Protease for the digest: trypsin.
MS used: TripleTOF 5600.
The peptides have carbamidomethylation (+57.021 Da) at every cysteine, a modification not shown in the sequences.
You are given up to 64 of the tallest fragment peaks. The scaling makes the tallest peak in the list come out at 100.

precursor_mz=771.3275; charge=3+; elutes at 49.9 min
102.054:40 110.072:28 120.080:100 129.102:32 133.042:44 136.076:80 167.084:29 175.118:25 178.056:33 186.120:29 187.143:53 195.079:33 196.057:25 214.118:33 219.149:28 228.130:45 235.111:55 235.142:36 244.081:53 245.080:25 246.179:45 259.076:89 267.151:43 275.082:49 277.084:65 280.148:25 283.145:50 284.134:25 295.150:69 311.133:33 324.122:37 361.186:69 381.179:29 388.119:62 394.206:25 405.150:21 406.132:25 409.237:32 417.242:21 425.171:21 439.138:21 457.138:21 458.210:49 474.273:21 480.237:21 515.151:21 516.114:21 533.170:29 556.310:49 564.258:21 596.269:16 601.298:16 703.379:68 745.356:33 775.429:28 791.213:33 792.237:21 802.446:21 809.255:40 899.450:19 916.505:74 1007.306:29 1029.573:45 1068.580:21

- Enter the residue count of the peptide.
  18 residues in total.

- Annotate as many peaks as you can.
  102.05 is a1, 120.08 is immonium F, 129.10 is y1-H2O, 133.04 is immonium C(cam), 136.08 is immonium Y, 246.18 is y2, 259.08 is b2-H2O, 277.08 is b2, 361.19 is internal NVF, 388.12 is b3-H2O, 406.13 is b3, 409.24 is y3, 556.31 is y4, 703.38 is y5, 802.45 is y6, 899.45 is y7-NH3, 1029.57 is y8

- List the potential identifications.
  * EM[+15.9949]ECNEECNALNVFFYVK	0.99

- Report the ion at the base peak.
  m/z 120.080: immonium F, the immonium ion of phenylalanine.

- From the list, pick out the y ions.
  y2, y3, y4, y5, y6 and y8.

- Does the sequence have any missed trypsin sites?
  No missed cleavages.

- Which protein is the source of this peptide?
  Lipocalin/cytosolic fatty-acid binding domain-containing protein (LOC103347146, A0A5F9D7J5), residues 58 to 75.